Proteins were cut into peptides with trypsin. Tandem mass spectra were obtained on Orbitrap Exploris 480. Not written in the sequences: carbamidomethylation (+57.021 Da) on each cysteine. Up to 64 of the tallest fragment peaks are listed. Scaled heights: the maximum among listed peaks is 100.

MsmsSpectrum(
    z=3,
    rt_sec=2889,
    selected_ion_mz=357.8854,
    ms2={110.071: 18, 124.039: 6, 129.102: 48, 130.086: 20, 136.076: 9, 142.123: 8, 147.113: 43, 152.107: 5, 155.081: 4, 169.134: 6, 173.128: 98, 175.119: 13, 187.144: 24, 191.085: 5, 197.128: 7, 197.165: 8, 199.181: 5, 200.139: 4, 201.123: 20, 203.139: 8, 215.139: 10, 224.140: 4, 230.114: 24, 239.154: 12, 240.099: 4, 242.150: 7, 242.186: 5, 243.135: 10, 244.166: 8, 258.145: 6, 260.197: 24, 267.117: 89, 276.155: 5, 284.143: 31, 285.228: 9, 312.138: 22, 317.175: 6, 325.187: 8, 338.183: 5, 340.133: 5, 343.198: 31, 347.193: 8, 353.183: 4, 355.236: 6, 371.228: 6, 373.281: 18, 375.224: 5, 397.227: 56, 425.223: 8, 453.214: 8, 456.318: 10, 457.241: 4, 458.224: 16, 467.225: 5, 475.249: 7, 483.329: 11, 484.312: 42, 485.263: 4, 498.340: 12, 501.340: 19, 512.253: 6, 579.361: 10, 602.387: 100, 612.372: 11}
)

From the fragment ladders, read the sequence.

The neutral mass calculated from the precursor m/z 357.8854 and charge 3+ is 1070.634 Da.

The y series goes from the C-terminus, and its starting value is water plus a proton (19.018):
y1 147.113: +128.095 = K
y2 276.155: +129.042 = E
y3 347.193: +71.038 = A
y4 475.249: +128.056 = Q
The whole peptide (MH+) lies 596.39 above the last y ion, matching an unassigned stretch

The b ladder begins at 1.007 (a proton) and is read from the N-terminus:
b2 242.186: +241.179 = tentatively K + L/I, order unknown
b3 371.228: +129.042 = E
b4 484.312: +113.084 = L/I

Given the precursor mass, the b ion at 484.312 and the y ion at 475.249 break bonds that are 113.09 apart: L/I

From these steps alone: (241.179 Da)ELLQAEK. Mass does not tell L from I, so L stands for either.

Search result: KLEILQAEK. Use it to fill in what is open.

241.179: KL, 241.179 by calculation
Total: 1070.634 Da calculated, 1070.634 Da from the precursor.

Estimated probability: 99%
Annotation: 147.113 [y1], 276.155 [y2], 347.193 [y3], 475.249 [y4], 242.186 [b2], 371.228 [b3], 484.312 [b4], 129.102 [y1-H2O], 130.086 [y1-NH3], 258.145 [y2-H2O], 457.241 [y4-H2O], 458.224 [y4-NH3], 456.318 [a4]